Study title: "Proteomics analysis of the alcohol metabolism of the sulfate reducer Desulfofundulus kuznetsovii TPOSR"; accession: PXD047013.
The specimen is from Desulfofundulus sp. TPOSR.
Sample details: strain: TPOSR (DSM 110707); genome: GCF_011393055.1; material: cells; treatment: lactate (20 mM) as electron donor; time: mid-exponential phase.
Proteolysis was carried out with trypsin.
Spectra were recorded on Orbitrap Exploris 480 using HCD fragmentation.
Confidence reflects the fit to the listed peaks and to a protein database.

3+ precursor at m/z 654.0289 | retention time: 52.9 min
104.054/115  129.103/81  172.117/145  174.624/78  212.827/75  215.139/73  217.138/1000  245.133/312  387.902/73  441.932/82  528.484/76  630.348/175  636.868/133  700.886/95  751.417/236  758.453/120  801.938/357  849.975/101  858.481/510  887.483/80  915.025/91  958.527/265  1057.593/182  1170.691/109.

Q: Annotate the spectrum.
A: 104.054 = imm(M) | 129.103 = y1-H2O | 215.139 = int LT | 217.138 = a2 | 245.133 = b2 | 630.348 = y5 | 700.886 = y12++ | 751.417 = y13++ | 758.453 = y6 | 801.938 = y14++ | 849.975 = y15-NH3++ | 858.481 = y15++ | 887.483 = y7 | 915.025 = y16++ | 958.527 = y8 | 1057.593 = y9 | 1170.691 = y10

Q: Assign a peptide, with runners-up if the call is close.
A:
#1 MILTTETLVAEKPEKEK: firm

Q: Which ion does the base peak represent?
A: Ion: a2. m/z: 217.138. Corresponds to the first 2 residues (MI), charge 1+, minus CO.